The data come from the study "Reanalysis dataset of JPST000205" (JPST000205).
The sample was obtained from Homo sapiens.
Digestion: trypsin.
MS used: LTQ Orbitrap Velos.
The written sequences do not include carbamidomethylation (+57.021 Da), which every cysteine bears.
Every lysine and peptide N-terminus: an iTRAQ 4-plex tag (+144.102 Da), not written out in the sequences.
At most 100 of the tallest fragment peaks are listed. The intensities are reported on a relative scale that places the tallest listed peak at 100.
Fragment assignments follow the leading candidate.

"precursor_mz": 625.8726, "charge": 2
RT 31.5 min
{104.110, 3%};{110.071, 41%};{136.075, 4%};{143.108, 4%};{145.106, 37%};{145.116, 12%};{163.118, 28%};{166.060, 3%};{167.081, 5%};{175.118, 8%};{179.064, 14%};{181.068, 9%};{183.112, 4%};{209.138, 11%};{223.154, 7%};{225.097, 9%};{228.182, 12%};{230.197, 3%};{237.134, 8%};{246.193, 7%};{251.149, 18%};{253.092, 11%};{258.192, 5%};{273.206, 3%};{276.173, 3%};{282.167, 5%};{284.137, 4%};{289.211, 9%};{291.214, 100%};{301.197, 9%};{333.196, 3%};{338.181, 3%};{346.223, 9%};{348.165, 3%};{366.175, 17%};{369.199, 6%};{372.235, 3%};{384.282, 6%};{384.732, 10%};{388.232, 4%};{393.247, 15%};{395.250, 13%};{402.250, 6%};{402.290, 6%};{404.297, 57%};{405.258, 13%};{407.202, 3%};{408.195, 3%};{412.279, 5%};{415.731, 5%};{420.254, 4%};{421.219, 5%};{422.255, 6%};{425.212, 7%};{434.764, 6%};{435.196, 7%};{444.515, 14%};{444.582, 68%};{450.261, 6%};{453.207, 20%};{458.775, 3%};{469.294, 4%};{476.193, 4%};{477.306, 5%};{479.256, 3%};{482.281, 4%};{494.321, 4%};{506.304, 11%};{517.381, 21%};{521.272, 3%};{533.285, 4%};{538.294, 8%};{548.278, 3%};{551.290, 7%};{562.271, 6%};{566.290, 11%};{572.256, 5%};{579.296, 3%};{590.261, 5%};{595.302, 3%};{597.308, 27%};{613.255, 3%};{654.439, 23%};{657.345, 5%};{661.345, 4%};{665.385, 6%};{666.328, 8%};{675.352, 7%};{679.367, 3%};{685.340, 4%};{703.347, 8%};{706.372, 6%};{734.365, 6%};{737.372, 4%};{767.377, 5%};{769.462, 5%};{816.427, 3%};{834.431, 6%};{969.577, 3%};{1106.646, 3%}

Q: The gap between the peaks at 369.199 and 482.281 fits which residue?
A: The gap amounts to 113.082; the matching residue is leucine or isoleucine (L/I) at residue mass 113.084.

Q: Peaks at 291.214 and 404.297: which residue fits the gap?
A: gap=113.083; residue=leucine or isoleucine (L/I); residue mass=113.084

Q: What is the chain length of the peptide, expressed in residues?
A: It has 8 residues.

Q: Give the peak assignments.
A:
y1 +K: 291.214
y2 +L: 404.297
y3 +L: 517.381
y4 +H: 654.439
y5 +D: 769.462
y7 +SL: 969.577
b1 +H: 282.167
b2 +S: 369.199
b3 +L: 482.281
b4 +D: 597.308
b5 +H: 734.365
y1-H2O: 273.206
b4-H2O: 579.296
a5: 706.372
int LDH: 366.175
int SLDH: 453.207
int LDHL: 479.256
immonium H: 110.071
tag ion: 145.106

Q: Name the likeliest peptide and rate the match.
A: HSLDHLLK - secure, 99%